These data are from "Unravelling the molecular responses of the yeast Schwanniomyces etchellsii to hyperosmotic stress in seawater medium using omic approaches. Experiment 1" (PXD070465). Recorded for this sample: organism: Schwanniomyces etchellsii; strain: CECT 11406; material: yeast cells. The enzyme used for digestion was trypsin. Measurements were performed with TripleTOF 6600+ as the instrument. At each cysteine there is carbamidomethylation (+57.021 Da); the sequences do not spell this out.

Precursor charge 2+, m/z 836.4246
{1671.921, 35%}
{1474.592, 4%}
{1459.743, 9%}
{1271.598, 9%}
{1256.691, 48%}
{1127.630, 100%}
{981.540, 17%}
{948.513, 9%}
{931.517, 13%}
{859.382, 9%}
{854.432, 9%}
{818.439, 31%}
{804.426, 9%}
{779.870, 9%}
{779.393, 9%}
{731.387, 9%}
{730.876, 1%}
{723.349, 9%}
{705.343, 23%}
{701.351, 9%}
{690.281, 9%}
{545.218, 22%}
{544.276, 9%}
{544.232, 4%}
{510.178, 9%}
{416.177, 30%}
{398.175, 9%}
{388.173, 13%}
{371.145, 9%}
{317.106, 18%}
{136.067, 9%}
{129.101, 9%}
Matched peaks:
705.34 → y6
818.44 → y7
931.52 → y8
1127.63 → y10
1256.69 → y11
317.11 → b3
416.18 → b4
545.22 → b5
854.43 → b8
Sequences that fit:
1) DSNVEPVLISQDVEK (confidence 90%)
Backbone bonds with an ion: 6 of 14
Precursor neutral mass: 1670.835 Da
Stretches of unproven order: D1-N3, P6-V7, S10-K15